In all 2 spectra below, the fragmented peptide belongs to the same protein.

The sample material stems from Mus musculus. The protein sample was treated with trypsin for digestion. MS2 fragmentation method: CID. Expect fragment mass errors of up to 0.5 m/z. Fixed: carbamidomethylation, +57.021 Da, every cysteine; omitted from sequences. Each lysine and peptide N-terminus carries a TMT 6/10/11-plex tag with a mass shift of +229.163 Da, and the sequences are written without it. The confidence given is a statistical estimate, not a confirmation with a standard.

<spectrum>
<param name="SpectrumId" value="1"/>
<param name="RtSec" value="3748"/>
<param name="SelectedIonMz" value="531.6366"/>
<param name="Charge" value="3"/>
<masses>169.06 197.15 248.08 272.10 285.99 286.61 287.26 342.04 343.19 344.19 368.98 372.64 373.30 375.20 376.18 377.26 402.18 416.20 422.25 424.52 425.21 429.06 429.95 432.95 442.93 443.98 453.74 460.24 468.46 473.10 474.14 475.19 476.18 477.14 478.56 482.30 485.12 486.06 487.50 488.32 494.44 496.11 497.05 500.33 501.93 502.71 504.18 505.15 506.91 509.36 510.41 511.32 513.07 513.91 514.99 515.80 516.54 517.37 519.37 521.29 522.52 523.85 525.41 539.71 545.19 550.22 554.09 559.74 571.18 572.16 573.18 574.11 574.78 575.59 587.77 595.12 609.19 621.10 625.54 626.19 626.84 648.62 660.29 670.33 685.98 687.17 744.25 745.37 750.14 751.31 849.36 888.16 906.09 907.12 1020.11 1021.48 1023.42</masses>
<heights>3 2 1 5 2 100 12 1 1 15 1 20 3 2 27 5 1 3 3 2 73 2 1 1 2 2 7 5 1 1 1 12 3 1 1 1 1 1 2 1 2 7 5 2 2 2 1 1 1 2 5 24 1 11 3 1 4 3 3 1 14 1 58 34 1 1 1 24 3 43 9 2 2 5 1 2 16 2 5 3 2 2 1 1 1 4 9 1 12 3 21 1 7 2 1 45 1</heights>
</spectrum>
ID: YEDLVGDPVK
P(correct): 0.99
Fragment ions: 286.61 y3(2+) | 344.19 y4(2+) | 372.64 y5(2+) | 376.18 y1 | 377.26 y1 M+1 | 416.20 b5-H2O(2+) | 422.25 y6(2+) | 425.21 b5(2+) | 453.74 b6(2+) | 475.19 y2 | 476.18 y2 M+1 | 511.32 b7(2+) | 525.41 precursor-H2O(3+) | 559.74 b8(2+) | 572.16 y3 | 573.18 y3 M+1 | 609.19 a3 or b9(2+) | 687.17 y4 | 744.25 y5 | 745.37 y5 M+1 | 750.14 b4 | 751.31 b4 M+1 | 849.36 b5 | 1021.48 b7

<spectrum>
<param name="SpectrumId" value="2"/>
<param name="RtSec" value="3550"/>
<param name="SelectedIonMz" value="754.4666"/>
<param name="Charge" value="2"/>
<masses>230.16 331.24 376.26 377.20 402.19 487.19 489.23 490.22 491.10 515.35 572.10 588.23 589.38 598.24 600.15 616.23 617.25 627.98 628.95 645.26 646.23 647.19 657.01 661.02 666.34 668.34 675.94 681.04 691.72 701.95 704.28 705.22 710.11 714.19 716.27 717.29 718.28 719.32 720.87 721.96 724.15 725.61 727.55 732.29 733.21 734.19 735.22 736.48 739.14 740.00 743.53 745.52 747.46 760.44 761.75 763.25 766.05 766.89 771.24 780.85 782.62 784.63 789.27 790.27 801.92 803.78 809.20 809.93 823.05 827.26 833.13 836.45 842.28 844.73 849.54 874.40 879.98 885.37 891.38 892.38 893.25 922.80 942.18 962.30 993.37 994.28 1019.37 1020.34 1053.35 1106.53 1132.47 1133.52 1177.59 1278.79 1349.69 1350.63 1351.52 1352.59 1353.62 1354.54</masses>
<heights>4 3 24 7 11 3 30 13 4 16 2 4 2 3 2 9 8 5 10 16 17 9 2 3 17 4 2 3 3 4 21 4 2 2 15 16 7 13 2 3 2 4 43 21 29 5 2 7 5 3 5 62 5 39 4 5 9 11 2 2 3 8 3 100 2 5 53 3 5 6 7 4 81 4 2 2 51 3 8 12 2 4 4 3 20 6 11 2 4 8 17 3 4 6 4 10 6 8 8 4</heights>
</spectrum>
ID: TALTFQQIK
P(correct): 0.99
Fragment ions: 331.24 b1 | 376.26 y1 | 377.20 y1 M+1 | 402.19 b2 | 487.19 a3 | 489.23 y2 | 490.22 y2 M+1 | 515.35 b3 | 598.24 b4-H2O | 616.23 b4 | 763.25 b5 | 891.38 b6 | 892.38 y5 | 893.25 y5 M+1 | 993.37 y6 | 994.28 y6 M+1 | 1019.37 b7 | 1020.34 b7 M+1 | 1106.53 y7 | 1132.47 b8 | 1133.52 b8 M+1 | 1177.59 y8

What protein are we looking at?
Carbohydrate sulfotransferase 2 (Chst2, Q80WV3).

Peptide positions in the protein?
YEDLVGDPVK (425-434), TALTFQQIK (485-493).

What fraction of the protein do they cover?
4% (19 of 530 residues).